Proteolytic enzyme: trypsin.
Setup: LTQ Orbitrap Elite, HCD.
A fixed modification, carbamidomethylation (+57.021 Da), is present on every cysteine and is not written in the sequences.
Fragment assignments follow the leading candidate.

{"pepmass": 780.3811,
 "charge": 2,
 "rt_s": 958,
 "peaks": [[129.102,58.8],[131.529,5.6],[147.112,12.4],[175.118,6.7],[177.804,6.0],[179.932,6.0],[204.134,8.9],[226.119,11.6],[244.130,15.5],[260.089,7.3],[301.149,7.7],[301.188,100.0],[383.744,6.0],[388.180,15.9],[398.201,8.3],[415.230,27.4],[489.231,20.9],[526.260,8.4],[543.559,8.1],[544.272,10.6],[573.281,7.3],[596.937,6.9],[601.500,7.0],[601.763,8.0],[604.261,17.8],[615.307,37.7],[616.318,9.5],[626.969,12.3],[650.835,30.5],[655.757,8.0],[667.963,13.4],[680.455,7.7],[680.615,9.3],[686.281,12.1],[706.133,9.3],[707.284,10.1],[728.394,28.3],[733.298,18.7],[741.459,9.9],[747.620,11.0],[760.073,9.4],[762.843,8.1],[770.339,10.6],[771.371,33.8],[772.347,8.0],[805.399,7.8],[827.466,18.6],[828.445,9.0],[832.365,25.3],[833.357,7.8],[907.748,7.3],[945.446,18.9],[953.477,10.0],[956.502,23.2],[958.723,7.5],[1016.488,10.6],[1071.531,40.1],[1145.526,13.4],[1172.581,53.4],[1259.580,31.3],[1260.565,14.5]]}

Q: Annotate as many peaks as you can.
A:
y1+ 147.11
y2+ 204.13
y3+ 301.19
y4+ 415.23
y5+ 544.27
y6+ 615.31
y7+ 728.39
y8+ 827.47
y9+ 956.50
y10+ 1071.53
y11+ 1172.58
y12++ 650.84
b3+ 260.09
b4+ 388.18
b5+ 489.23
b6+ 604.26
b7+ 733.30
b8+ 832.37
b9+ 945.45
b10+ 1016.49
b11+ 1145.53
b11++ 573.28
b12+ 1259.58
y1-H2O+ 129.10
y4-NH3+ 398.20
y5-H2O+ 526.26
parent-H2O++ 771.37
int(DK) 244.13
int(GDK) 301.15

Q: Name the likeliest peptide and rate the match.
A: SGDKTDEVIAENPGK - near certain

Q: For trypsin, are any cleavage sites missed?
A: The peptide has 1, after K4.

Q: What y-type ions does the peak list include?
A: y1, y2, y3, y4, y5, y6, y7, y8, y9, y10, y11 and y12.